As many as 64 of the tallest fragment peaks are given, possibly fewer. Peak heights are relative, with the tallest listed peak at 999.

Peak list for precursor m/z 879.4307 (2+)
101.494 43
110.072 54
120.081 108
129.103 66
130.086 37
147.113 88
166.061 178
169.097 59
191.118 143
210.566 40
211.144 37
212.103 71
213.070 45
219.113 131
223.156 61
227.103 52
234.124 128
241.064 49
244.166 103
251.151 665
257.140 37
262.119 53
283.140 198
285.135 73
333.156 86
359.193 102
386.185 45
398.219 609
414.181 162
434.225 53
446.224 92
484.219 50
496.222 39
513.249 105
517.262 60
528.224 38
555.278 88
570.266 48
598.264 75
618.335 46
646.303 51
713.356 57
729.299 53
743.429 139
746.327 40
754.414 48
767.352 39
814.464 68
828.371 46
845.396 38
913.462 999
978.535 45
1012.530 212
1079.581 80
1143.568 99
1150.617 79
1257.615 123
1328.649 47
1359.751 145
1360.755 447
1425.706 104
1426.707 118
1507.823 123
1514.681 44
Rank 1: AFNPANMVPGIEASPDK (confidence 99%)
Modifications: none | Elemental formula: C77H120N20O25S | Intensity explained: 48% | Bond coverage: 12 of 16 | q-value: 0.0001 | Precursor neutral mass: 1756.847 Da | Termini: one end was not made by the enzyme | Order not fixed by the main ion series: A1-F2, P9-I11, P15-D16
What each peak is: [(120.081, "F immonium"), (129.103, "y_1-H2O"), (130.086, "y_1-NH3"), (147.113, "y_1"), (191.118, "a_2"), (219.113, "b_2"), (283.140, "internal NPA"), (333.156, "b_3"), (359.193, "y_3"), (414.181, "internal PANM"), (446.224, "y_4"), (484.219, "b_5-NH3"), (513.249, "internal PANMV"), (517.262, "y_5"), (555.278, "internal PGIEAS"), (598.264, "b_6-NH3"), (646.303, "y_6"), (713.356, "y_14²⁺"), (729.299, "b_7-NH3"), (746.327, "b_7"), (828.371, "b_8-NH3"), (845.396, "b_8"), (913.462, "y_9"), (1012.530, "y_10"), (1143.568, "y_11"), (1257.615, "y_12"), (1328.649, "y_13"), (1425.706, "y_14"), (1426.707, "y_14 13C")]

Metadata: The sample was obtained from Actinia fragacea. Sample details: extract: SDT buffer protein extract, trypsin digest. Proteins were cut into peptides with trypsin. MS/MS on Q Exactive HF, fragmentation by HCD.